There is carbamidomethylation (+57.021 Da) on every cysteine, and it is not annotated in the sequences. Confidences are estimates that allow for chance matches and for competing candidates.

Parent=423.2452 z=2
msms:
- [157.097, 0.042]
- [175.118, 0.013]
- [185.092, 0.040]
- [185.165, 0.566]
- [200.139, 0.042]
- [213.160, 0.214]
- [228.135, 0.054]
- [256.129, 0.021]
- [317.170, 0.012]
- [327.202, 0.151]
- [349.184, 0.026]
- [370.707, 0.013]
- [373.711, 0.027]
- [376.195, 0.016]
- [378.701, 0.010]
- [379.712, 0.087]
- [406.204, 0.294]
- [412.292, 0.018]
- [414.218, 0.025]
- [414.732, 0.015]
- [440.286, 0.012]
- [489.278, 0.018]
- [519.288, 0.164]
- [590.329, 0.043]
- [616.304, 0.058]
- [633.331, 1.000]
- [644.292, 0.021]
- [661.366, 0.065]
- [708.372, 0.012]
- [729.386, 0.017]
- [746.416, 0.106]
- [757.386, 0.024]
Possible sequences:
#1 VINLGSSR (prob. 0.99)
Calculated mass: 844.4767 Da
Precursor error: -1.0 ppm
Share of listed intensity explained: 86%
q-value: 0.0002
Protein: Pre-mRNA-splicing factor ini1 (ini1, Q9UTB8)
Position in protein: 88-95
Organism: Schizosaccharomyces pombe
Assignments: 175.118 [y1], 185.165 [a2], 200.139 [internal IN-CO], 213.160 [b2], 228.135 [internal IN], 317.170 [y6++], 327.202 [b3], 349.184 [y3], 373.711 [y7++], 406.204 [y4], 412.292 [a4], 414.732 [parent-NH3++], 440.286 [b4], 519.288 [y5], 616.304 [y6-NH3], 633.331 [y6], 729.386 [y7-NH3], 746.416 [y7]

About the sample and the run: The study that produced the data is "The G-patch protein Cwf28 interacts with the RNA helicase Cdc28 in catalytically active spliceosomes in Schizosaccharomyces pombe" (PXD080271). The biological source of the sample is Schizosaccharomyces pombe. Enzyme used for proteolysis: trypsin. Precursors were fragmented using HCD; instrument: LTQ Orbitrap Elite.